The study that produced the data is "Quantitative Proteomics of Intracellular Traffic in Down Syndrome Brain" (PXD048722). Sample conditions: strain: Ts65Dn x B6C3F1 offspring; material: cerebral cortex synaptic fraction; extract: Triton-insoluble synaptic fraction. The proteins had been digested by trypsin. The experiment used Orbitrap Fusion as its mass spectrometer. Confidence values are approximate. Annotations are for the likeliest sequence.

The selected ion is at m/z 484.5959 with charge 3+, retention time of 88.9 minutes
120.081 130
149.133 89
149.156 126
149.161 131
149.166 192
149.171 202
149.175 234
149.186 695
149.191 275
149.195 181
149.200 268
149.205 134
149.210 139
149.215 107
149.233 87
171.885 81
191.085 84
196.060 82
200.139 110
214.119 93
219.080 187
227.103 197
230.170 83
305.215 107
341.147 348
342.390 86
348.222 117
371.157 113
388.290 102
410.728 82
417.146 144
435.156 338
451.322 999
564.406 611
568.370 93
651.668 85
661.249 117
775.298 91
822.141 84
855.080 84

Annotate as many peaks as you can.
451.322	y1
564.406	y2
219.080	b2
435.156	b4
661.249	b6
775.298	b7
371.157	b4-CH4SO
417.146	b4-H2O
191.085	a2
341.147	internal-PEN
305.215	intact tag

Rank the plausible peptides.
M(+15.99)ATDPENIIK(+304.21) [99%]

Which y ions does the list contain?
y1 and y2.

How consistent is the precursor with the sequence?
That is an error of -0.2 ppm, since the calculated m/z is 484.5960.

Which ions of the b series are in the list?
b2, b4, b6 and b7.